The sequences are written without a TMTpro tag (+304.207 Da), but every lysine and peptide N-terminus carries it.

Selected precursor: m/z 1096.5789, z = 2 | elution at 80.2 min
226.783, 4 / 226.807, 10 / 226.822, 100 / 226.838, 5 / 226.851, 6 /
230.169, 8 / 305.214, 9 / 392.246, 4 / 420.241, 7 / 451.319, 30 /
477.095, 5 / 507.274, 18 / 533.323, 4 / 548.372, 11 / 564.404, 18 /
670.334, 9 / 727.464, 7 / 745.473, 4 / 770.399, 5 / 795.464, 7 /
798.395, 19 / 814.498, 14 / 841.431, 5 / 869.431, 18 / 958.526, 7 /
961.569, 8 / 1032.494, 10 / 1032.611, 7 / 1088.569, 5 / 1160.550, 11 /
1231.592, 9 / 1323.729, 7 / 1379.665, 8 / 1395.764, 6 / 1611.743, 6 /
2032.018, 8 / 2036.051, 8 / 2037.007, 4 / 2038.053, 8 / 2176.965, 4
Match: SDYQAYQAFSYLK
Confidence in the match: very strong
Other possibilities: nothing close
PTMs: only the fixed ones; Calculated mass: 2191.1447 Da; Bonds covered: 12 of 12; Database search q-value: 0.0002; Taxon: Bdellovibrio bacteriovorus; Neutral mass: 2191.143 Da; Stretches of unproven order: none
Peak annotations:
y1 451.32
y2 564.40
y3 727.46
y4 814.50
y5 961.57
y6 1032.61
y8 1323.73
b1 392.25
b2 507.27
b3 670.33
b4 798.40
b5 869.43
b6 1032.49
b7 1160.55
b8 1231.59
a4 770.40
a5 841.43
whole tag 305.21

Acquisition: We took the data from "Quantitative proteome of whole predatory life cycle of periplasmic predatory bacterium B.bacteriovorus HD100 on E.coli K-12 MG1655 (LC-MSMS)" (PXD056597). This sample is of Bdellovibrio bacteriovorus HD100 origin. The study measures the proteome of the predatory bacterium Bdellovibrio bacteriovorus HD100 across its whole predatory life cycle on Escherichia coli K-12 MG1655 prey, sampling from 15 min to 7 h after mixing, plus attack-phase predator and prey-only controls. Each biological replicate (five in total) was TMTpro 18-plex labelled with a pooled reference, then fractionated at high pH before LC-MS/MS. Sample details: strain: HD100 and K-12 MG1655; material: cell pellet; genotype: wild type; medium: Ca/HEPES buffer. Proteins were proteolysed with trypsin. Acquisition instrument: Orbitrap Fusion Lumos.